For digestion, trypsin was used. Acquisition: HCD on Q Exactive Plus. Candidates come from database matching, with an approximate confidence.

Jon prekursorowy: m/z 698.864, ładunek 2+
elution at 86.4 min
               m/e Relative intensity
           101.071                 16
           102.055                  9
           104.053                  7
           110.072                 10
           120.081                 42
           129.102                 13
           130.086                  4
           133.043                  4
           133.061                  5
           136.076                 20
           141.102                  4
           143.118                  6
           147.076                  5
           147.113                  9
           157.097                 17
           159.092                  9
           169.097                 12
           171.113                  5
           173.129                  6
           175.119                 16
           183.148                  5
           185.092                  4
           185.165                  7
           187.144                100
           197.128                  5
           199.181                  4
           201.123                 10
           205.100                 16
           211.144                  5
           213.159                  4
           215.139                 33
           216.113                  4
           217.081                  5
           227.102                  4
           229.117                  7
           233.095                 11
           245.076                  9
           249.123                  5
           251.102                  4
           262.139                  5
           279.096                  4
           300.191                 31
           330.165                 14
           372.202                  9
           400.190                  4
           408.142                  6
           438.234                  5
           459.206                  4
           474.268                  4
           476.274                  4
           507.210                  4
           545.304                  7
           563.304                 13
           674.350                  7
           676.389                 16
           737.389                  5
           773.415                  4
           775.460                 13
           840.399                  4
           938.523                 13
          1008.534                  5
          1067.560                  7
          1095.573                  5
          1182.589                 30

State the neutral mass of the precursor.
1395.713 Da, which is the difference m/z − 1.00728 multiplied by 2.

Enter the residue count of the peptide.
Number of residues: 12.

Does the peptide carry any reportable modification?
None.

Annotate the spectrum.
{"Imm-E": 102.055, "y1-H2O": 129.102, "y1-NH3": 130.086, "Imm-Y": 136.076, "y1": 147.113, "int(LS-CO)": 173.129, "int(VL-CO)": 185.165, "a2": 187.144, "b2-H2O": 197.128, "int(LS)": 201.123, "int(VL)": 213.159, "b2": 215.139, "int(DE-CO)": 217.081, "int(LD)": 229.117, "int(DE)": 245.076, "y2": 262.139, "int(VLS)": 300.191, "b3": 330.165, "int(DEY)": 408.142, "b4": 459.206, "y4": 476.274, "int(DEYV)": 507.210, "y5": 563.304, "y6": 676.389, "y7": 775.460, "y8": 938.523, "y9": 1067.560, "y10": 1182.589}

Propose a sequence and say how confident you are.
TLDEYVLSTLDK (confident, 99%)

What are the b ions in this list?
b2, b3 and b4.

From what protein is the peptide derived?
ABC transporter, ATP-binding protein (GL50803_0021411, A8B9R4, Giardia intestinalis), residues 693 to 704.

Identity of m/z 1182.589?
m/z 1182.589 is y10: the last 10 residues (DEYVLSTLDK), charge 1+.

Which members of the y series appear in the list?
y1, y2, y4, y5, y6, y7, y8, y9 and y10.